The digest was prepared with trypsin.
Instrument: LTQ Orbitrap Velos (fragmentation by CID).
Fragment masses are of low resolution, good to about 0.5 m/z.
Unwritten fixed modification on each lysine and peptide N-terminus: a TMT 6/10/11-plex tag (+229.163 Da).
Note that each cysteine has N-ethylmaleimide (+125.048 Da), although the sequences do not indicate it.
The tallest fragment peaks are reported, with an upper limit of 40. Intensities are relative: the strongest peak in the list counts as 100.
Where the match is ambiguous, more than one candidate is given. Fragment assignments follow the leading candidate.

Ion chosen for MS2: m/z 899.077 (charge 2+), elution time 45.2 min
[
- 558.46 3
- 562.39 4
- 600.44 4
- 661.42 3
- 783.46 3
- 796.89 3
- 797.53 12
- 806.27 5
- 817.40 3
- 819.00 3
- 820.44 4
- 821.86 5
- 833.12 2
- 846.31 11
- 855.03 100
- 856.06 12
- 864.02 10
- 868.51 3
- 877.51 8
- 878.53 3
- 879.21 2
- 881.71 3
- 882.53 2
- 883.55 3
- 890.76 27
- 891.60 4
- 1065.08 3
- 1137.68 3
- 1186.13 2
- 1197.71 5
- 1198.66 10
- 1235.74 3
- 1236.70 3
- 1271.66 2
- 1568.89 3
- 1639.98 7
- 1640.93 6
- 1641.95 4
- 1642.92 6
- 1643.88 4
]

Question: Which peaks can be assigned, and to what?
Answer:
562.39: y3
600.44: b3
661.42: y4
797.53: b11²⁺
817.40: y6
855.03: b12²⁺
881.71: b6
1197.71: y10
1235.74: b10

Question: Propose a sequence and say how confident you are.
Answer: TLRPALVGVVKDA
Confidence in the match: 99%
Other contenders: none

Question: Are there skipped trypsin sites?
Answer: 1, C-terminal to K11.

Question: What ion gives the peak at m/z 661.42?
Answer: At m/z 661.42 the ion is y4, which denotes the last 4 residues (VKDA), charge 1+.